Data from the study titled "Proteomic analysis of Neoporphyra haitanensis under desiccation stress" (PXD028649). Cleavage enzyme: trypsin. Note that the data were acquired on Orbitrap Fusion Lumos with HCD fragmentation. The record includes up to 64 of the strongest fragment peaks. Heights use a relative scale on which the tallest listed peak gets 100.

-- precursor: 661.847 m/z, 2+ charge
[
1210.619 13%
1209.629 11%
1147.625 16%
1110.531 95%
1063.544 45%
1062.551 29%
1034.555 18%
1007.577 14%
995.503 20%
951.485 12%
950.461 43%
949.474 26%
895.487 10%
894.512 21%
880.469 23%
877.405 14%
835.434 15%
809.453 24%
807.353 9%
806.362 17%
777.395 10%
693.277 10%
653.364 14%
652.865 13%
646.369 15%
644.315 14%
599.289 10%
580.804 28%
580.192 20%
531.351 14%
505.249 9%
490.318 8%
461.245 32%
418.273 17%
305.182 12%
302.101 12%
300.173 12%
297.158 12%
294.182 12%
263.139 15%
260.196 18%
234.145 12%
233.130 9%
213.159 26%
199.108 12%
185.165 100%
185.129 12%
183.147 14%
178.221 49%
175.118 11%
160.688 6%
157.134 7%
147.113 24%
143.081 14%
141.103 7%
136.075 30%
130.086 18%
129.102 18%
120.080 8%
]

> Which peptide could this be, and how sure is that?
LVDDAYDILASK
Match confidence: high, 99%

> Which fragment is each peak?
129.102  y1-H2O
130.086  y1-NH3
136.075  Imm-Y
147.113  y1
185.165  a2
213.159  b2
234.145  y2
305.182  y3
418.273  y4
531.351  y5
646.369  y6
809.453  y7
880.469  y8
995.503  y9
1110.531  y10

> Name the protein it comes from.
Uncharacterized protein (I4F81_002629, A0ACC3BR98, Pyropia yezoensis), residues 246 to 257.

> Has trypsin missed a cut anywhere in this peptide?
Zero missed sites.

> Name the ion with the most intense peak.
The ion a2 accounts for m/z 185.165: the first 2 residues (LV), charge 1+, minus CO.

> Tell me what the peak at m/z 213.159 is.
m/z 213.159: b2, the first 2 residues (LV), charge 1+.